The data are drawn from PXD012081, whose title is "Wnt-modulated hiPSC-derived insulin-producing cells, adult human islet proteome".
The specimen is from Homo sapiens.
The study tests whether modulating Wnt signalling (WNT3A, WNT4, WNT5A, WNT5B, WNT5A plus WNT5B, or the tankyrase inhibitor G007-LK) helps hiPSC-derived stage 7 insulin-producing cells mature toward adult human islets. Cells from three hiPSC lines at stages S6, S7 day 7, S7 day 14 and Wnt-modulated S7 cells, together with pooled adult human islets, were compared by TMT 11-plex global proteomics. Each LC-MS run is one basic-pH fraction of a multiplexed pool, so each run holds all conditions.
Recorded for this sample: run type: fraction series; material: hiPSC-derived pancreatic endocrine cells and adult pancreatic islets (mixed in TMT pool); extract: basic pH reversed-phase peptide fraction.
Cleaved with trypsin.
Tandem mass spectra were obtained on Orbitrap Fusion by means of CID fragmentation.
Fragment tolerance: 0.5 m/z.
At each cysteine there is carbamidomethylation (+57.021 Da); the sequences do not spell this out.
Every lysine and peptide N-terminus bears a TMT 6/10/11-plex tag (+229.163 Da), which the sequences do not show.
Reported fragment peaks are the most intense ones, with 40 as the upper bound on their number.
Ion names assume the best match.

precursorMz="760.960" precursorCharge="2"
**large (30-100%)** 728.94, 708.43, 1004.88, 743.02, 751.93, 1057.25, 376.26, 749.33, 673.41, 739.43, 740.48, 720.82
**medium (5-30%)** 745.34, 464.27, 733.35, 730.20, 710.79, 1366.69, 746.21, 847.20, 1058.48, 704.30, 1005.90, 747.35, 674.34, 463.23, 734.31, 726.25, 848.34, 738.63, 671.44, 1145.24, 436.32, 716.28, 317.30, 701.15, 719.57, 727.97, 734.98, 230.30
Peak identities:
ion	m/z
b1	317.30
y1	376.26
a2	436.32
y2	463.23
b2	464.27
y4	673.41
a5	733.35
parent-H2O²⁺	751.93
y6	847.20
y8	1057.25
Call: SFPLSSPISK
How sure: 99%
Close rivals: nothing close
Formula: C65[13C]8H119N13[15N]2O19
Matched intensity: 25%
Bond coverage: 6 of 9
Source protein: Midasin (MDN1, Q9NU22)
Protein's organism: Homo sapiens
Observed mass: 1519.905 Da
Stretches of unproven order: P3-L4, P7-I8